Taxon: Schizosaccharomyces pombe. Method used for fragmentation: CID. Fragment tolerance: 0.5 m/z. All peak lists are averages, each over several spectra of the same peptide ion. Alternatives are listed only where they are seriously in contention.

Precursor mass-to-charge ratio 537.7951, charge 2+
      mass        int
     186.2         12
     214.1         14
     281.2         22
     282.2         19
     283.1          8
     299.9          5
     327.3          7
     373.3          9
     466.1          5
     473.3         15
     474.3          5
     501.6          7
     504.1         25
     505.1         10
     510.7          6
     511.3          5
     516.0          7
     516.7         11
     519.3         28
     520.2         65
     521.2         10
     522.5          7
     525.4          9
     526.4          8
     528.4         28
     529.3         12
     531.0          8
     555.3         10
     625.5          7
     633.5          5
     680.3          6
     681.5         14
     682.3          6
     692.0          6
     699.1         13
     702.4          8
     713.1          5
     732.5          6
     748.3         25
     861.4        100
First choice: NVLDLFPEK (prob. 99%)
Formula: C50H79N11O15 | Monoisotopic mass: 1073.5757 Da | Bond coverage: 5 of 8 | Protein match: Uncharacterized transcriptional regulatory protein PB1A11.04c (SPAPB1A11.04c, Q9HDX1) | Position in protein: 444-452 | Organism: Schizosaccharomyces pombe
Marked peaks: 861.4 [y7], 520.2 [y4], 748.3 [y6], 214.1 [b2], 186.2 [a2], 555.3 [b5], 521.2 [y4 isotope], 373.3 [y3], 702.4 [b6], 327.3 [b3], 633.5 [y5]